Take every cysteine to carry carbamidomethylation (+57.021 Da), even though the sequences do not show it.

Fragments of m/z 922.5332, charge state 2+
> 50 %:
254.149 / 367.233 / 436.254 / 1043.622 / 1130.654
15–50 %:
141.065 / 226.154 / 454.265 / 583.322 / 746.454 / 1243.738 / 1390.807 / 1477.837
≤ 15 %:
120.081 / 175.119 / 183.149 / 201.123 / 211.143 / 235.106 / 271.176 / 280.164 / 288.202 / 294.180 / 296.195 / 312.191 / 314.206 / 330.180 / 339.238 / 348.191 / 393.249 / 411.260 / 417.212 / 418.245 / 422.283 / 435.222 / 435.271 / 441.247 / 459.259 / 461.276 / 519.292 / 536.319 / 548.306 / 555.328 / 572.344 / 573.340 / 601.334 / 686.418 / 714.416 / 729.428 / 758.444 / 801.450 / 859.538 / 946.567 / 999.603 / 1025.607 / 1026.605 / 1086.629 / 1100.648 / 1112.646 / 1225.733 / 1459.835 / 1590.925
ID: [Carbamyl]-PLLSFISPSIPITFLR
Assignment confidence: 0.99
Mods: carbamylation on the N-terminus; Chemical formula: C89H142N20O22; Share of listed intensity explained: 97%; Bond coverage: 14 of 15; Measured neutral mass: 1843.052 Da; Residues whose order the peaks leave open: P11-I12
Interpreted peaks: y1 175.119; y2 288.202; y3 435.271; y4 536.319; y6 746.454; y7 859.538; y8 946.567; y9 1043.622; y10 1130.654; y11 1243.738; y12 1390.807; y13 1477.837; y14 1590.925; b1 141.065; b2 254.149; b3 367.233; b4 454.265; b5 601.334; b6 714.416; b7 801.450; y2-NH3 271.176; y3-NH3 418.245; y4-NH3 519.292; y6-NH3 729.428; y9-H2O 1025.607; y9-NH3 1026.605; y10-H2O 1112.646; y11-H2O 1225.733; y13-H2O 1459.835; b4-H2O 436.254; b5-H2O 583.322; a2 226.154; a3 339.238; a5 573.340; a6 686.418; internal IP-CO 183.149; internal LS 201.123; internal IP 211.143; internal SF 235.106; internal PIT-H2O 294.180; internal LLS-H2O 296.195; internal PIT 312.191; internal LLS 314.206; internal LSF-H2O 330.180; internal LSF 348.191; internal SIPI 411.260; internal SFIS 435.222; internal PITF 459.259; internal LLSF 461.276; internal PITFL 572.344; Imm-F 120.081

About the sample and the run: Species of origin: Homo sapiens. Digested with trypsin. Fragmentation used: HCD.